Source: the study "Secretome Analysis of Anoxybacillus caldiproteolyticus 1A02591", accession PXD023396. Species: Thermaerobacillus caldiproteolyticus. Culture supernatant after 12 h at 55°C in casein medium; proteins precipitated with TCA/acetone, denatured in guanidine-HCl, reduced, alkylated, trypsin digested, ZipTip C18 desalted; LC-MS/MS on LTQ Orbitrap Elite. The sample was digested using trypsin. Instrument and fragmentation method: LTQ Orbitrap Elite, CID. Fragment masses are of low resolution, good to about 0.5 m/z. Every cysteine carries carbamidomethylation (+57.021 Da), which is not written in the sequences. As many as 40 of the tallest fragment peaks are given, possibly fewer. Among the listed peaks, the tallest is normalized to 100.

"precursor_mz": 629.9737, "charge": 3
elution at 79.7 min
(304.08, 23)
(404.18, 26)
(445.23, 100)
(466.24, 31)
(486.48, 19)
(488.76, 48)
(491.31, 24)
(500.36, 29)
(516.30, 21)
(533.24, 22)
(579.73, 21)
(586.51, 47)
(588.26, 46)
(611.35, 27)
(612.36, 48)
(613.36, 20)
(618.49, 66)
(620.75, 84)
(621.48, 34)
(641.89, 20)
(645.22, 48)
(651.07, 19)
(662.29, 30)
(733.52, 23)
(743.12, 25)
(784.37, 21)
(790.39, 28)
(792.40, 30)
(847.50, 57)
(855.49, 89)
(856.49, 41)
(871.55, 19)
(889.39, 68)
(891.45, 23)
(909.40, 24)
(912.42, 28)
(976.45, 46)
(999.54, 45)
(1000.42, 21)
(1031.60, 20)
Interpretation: VGHEFTLQSPFGPSPCK
Conf.: 99%
Mods: only the fixed ones | Theoretical neutral mass: 1886.8985 Da | Mass error: +0.4 ppm | Explained intensity: 47% | Bonds covered: 10 of 16 | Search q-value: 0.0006 | Taxon: Thermaerobacillus caldiproteolyticus | Precursor neutral mass: 1886.899 Da
Matched peaks:
404.18: y3
445.23: y8(2+)
488.76: y9(2+)
491.31: y4
500.36: b9(2+)
588.26: y5
641.89: b12-H2O(2+)
645.22: y6
651.07: b12(2+) or y12-H2O(2+)
733.52: y13(2+)
743.12: b14(2+)
784.37: b7
792.40: y7
871.55: b16(2+)
889.39: y8
912.42: b8
976.45: y9
999.54: b9
1000.42: b9+i